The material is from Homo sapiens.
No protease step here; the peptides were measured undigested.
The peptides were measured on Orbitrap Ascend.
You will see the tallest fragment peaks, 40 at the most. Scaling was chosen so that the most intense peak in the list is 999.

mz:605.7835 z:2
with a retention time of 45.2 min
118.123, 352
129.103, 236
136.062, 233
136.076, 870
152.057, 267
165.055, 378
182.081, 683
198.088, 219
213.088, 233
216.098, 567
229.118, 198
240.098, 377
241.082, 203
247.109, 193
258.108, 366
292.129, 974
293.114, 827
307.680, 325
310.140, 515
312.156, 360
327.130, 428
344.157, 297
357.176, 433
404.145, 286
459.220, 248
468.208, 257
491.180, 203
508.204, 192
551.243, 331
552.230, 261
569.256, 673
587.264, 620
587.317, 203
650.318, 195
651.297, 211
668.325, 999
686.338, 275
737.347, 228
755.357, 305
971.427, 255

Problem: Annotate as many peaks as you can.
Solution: 136.08 (immonium Y), 182.08 (y1), 198.09 (internal SQ-H2O), 216.10 (internal SQ), 229.12 (internal EV), 240.10 (b2-H2O), 241.08 (b2-NH3), 258.11 (b2), 292.13 (y2-H2O), 293.11 (y2-NH3), 310.14 (y2), 344.16 (internal SQQ), 357.18 (b3), 468.21 (b4-H2O), 508.20 (y4-NH3), 569.26 (b5-H2O), 587.26 (b5), 668.33 (b6-H2O), 686.34 (b6), 755.36 (b7-H2O)

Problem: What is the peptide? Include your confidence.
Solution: QEVETVSQQY
Confidence: near certain

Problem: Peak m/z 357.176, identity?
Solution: You are looking at b3 at m/z 357.176, which corresponds to the first 3 residues (QEV), charge 1+.

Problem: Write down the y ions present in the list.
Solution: y1 and y2.